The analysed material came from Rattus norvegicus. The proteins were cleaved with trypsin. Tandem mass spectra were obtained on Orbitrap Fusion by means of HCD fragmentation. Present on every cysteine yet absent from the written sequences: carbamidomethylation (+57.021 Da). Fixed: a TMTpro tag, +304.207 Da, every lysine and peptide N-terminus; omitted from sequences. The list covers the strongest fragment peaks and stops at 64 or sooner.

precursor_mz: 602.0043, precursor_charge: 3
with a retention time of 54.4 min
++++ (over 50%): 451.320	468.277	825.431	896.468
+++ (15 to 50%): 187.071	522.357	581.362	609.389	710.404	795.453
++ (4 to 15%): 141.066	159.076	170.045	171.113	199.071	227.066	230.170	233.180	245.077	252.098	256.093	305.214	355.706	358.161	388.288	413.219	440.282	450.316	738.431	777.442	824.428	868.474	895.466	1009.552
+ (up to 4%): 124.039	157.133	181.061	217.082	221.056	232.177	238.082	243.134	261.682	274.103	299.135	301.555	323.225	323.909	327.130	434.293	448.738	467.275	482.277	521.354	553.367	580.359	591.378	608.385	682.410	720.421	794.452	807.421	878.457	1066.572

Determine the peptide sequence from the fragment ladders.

The 3+ precursor at m/z 602.0043 corresponds to a neutral mass of 1802.991 Da.

y series, C-terminal end first, starting from the mass of water plus a proton (19.018):
y1 451.320: +432.302 = K(+304.21)
y2 522.357: +71.037 = A
y3 609.389: +87.032 = S
y4 738.431: +129.042 = E
y5 795.453: +57.022 = G
From the final y ion to the full peptide (MH+): 1008.55 = residues not identified by this step

Series: b; read from: N-terminus; start: a proton (1.007):
b1 468.277: +467.270 = Y with the terminal +304.21
b2 581.362: +113.085 = L/I
b3 710.404: +129.042 = E
b4 825.431: +115.027 = D
b5 896.468: +71.037 = A
b6 1009.552: +113.084 = L/I
b7 1066.572: +57.020 = G

Calculated mass 1802.991 Da; matched peptide YIEDAIGESAK. Note that the steps do not separate L from I.

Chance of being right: 99%
Ions assigned:
| m/z | ion |
|---|---|
| 825.431 | b4 |
| 451.320 | y1 |
| 896.468 | b5 |
| 468.277 | b1 |
| 581.362 | b2 |
| 522.357 | y2 |
| 609.389 | y3 |
| 795.453 | y5 |
| 710.404 | b3 |
| 187.071 | int(DA) |
| 305.214 | tag ion |
| 245.077 | int(ED) |
| 159.076 | int(SA) |
| 227.066 | int(ED-H2O) |
| 256.093 | int(GES-H2O) |
| 440.282 | a1 |
| 358.161 | int(IED) |
| 199.071 | int(ES-H2O) |
| 141.066 | int(SA-H2O) |
| 738.431 | y4 |
| 1009.552 | b6 |
| 868.474 | a5 |
| 171.113 | int(IG) |
| 777.442 | y5-H2O |
| 878.457 | b5-H2O |
| 807.421 | b4-H2O |
| 553.367 | a2 |
| 274.103 | int(GES) |
| 591.378 | y3-H2O |
| 1066.572 | b7 |
| 720.421 | y4-H2O |
| 243.134 | int(IE) |
| 217.082 | int(ES) |
| 261.682 | y2²⁺ |
| 434.293 | y1-NH3 |
| 682.410 | a3 |